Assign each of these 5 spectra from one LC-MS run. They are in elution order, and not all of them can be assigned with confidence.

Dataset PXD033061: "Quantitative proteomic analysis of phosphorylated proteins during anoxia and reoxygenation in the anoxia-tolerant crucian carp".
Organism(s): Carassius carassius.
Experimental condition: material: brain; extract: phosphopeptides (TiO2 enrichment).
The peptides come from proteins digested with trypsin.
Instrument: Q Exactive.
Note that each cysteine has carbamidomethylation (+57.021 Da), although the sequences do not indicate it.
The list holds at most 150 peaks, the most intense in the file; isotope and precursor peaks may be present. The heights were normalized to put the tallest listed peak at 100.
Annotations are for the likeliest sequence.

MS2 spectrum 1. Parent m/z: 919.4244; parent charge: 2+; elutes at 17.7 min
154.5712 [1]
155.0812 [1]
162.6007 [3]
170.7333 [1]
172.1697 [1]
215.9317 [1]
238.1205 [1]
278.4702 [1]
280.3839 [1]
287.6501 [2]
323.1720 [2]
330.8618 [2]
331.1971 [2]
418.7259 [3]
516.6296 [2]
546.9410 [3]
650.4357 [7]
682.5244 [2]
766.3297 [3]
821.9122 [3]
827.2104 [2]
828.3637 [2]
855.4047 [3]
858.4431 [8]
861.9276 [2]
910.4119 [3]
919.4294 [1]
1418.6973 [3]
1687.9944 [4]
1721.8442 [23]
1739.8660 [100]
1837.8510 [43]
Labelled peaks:
m/z 155.0812: b2
m/z 323.1720: b4
m/z 331.1971: y3
m/z 766.3297: b9-NH3
m/z 821.9122: y18-H3PO4++
m/z 828.3637: y7
m/z 858.4431: y9-H3PO4
m/z 910.4119: prec-H2O++
m/z 919.4294: prec++
m/z 1837.8510: prec
Potential peptides:
* PGPASSATNVGASSRS(ph)PSK | 60%
* PGPASSATNVGAS(ph)SRSPSK | 15%
* PGPASSATNVGASS(ph)RSPSK | 15%
Localization is not certain.
Protein: Protein transport protein Sec61 subunit beta (LOC113116634, A0A6P6R4H3)

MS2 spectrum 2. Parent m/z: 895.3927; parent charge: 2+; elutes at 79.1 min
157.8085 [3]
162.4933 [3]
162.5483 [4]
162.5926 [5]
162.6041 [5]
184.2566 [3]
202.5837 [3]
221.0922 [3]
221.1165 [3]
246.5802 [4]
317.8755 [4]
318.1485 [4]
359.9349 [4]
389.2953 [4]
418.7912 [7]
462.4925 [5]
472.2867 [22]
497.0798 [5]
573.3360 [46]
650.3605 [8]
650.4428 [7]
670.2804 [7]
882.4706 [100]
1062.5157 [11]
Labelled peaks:
m/z 318.1485: b3-H2O
m/z 472.2867: y4
m/z 573.3360: y5
m/z 882.4706: y8
Potential peptides:
* FSTYNQS(ph)PPDTPSLR | 50%

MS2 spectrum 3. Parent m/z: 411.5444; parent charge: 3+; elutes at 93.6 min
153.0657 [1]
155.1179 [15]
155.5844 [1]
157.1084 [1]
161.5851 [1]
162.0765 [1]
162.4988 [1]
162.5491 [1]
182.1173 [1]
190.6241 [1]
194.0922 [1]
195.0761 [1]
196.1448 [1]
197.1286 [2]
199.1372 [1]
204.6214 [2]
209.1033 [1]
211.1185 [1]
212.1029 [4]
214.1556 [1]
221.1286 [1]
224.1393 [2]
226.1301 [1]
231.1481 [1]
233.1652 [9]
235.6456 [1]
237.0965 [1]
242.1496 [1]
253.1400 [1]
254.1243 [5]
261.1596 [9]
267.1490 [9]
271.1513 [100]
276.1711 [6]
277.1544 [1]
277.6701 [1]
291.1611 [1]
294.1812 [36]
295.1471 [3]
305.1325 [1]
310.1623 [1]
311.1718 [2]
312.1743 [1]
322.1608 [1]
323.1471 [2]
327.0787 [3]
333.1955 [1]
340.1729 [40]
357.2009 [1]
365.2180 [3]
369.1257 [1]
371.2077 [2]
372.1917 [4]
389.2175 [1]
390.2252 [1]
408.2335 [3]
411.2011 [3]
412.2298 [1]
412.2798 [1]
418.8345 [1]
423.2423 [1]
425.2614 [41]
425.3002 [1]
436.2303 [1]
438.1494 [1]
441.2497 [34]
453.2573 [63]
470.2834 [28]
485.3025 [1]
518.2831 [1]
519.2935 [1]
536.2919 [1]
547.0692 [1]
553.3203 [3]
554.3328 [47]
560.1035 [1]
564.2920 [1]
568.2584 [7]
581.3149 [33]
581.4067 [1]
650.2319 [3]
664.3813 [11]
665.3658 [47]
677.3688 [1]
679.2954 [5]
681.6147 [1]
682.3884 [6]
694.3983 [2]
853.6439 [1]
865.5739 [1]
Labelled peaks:
m/z 214.1556: internal LQ-CO
m/z 221.1286: y3++
m/z 233.1652: internal LF-CO
m/z 242.1496: internal LQ
m/z 253.1400: b2-H2O
m/z 254.1243: b2-NH3
m/z 261.1596: internal LF
m/z 271.1513: b2
m/z 276.1711: y2-H2O
m/z 277.1544: y2-NH3
m/z 277.6701: y4++
m/z 291.1611: b5-H3PO4++
m/z 294.1812: y2
m/z 340.1729: b3-H3PO4
m/z 389.2175: internal QLF
m/z 423.2423: y3-H2O
m/z 438.1494: b3
m/z 441.2497: y3
m/z 453.2573: b4-H3PO4
m/z 554.3328: y4
m/z 581.3149: b5-H3PO4
m/z 665.3658: y5-NH3
m/z 679.2954: b5
m/z 682.3884: y5
m/z 694.3983: b6-H3PO4
Potential peptides:
* RNS(ph)LQLFFK | 99%
Molecular formula: C54H86N15O16P
Precursor error: -0.1 ppm
Share of listed intensity explained: 70%

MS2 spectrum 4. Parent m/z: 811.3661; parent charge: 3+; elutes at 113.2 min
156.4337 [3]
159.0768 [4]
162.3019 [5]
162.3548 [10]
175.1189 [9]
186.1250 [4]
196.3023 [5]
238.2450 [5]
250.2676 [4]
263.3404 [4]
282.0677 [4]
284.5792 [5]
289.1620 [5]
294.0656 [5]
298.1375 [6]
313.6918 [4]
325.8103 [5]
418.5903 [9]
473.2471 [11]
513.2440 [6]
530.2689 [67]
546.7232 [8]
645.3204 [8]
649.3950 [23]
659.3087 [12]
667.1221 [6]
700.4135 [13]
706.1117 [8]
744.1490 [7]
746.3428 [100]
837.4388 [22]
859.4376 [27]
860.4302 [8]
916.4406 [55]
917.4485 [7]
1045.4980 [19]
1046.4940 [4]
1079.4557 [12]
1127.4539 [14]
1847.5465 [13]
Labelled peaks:
m/z 175.1189: y1
m/z 186.1250: b3++
m/z 289.1620: y2
m/z 473.2471: y4
m/z 513.2440: y5-NH3
m/z 530.2689: y5
m/z 645.3204: b11-H3PO4++
m/z 659.3087: y6
m/z 700.4135: b6-H3PO4
m/z 746.3428: y7
m/z 859.4376: y8
m/z 916.4406: y9
m/z 917.4485: y9 iso1
m/z 1045.4980: y10
m/z 1046.4940: y10 iso1
Potential peptides:
* TLRFS(ph)LCSDNLEGISEGPSNR | 55%
* T(ph)LRFSLCSDNLEGISEGPSNR | 35%
* TLRFSLCS(ph)DNLEGISEGPSNR | 5%
Localization is not certain.

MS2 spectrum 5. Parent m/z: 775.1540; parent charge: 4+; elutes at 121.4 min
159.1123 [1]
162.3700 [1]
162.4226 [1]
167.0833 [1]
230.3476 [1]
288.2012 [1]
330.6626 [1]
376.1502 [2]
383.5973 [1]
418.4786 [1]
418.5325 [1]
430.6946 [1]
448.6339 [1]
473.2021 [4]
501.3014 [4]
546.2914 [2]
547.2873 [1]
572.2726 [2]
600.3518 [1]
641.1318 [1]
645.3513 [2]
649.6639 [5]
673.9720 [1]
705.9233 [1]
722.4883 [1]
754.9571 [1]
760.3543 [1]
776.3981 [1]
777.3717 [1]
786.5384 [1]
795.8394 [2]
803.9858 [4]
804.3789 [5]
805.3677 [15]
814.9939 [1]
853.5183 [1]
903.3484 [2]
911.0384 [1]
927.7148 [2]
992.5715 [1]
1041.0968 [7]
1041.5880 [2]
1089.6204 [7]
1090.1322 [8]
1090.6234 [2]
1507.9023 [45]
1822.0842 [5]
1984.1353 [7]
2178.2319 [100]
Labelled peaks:
m/z 376.1502: internal PYD
m/z 473.2021: internal PPYD
m/z 501.3014: y5
m/z 572.2726: internal PPYDV
m/z 705.9233: y13++
m/z 795.8394: b13++
m/z 803.9858: y15++
m/z 853.5183: y16++
m/z 903.3484: b7-NH3
m/z 911.0384: y17++
m/z 992.5715: y18++
m/z 1041.0968: y19++
m/z 1089.6204: y20++
m/z 1507.9023: y14
m/z 1984.1353: y18
m/z 2178.2319: y20
Potential peptides:
* QKS(ph)MEHVPPYDVVPSMRPIILVGPSLK | 90%
Molecular formula: C137H226N35O40PS2
Precursor error: -1.2 ppm
Share of listed intensity explained: 73%
Protein: Voltage-dependent L-type calcium channel subunit beta-1 (LOC113043553, A0A6P6JGM8)